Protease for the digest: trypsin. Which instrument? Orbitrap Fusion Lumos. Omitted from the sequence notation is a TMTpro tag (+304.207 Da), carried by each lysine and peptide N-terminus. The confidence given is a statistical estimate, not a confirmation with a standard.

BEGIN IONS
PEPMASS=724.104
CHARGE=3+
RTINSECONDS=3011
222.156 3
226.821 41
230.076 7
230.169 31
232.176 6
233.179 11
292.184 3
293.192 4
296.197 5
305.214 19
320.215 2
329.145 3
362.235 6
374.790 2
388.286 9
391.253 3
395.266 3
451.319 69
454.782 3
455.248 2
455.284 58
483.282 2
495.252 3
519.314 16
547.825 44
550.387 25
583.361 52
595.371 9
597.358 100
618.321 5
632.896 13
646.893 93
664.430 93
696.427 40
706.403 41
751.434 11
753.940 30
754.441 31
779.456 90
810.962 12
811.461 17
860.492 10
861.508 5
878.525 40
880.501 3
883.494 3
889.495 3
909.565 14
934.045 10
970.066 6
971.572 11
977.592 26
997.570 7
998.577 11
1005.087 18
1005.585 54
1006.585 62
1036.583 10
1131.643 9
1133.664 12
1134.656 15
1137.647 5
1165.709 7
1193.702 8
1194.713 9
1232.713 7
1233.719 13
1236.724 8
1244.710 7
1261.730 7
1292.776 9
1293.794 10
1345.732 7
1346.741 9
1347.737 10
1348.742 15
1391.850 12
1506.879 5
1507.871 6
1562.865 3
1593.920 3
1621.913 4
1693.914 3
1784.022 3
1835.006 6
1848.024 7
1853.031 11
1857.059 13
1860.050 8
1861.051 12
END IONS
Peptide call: GKDQGVVVN[+0.9840]NVK
How sure: 0.99
Share of listed intensity explained: 58%
Bonds covered: 10 of 11
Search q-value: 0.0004
Residues whose order the peaks leave open: K2-D3
Assigned peaks:
230.076: int. N[+0.9840]N
305.214: whole tag
329.145: int. VN[+0.9840]N
362.235: b1
451.319: y1
455.284: b3(2+)
519.314: b4(2+)
547.825: b5(2+)
550.387: y2
597.358: b6(2+)
646.893: b7(2+)
664.430: y3
696.427: b8(2+)
753.940: b9(2+)
754.441: b9(2+) M+1
779.456: y4
810.962: b10(2+)
811.461: b10(2+) M+1
860.492: b11(2+)
878.525: y5
909.565: b3
977.592: y6
1165.709: a6
1193.702: b6
1194.713: b6 M+1
1244.710: y9-17
1261.730: y9
1292.776: b7
1391.850: b8
1506.879: b9
1507.871: b9 M+1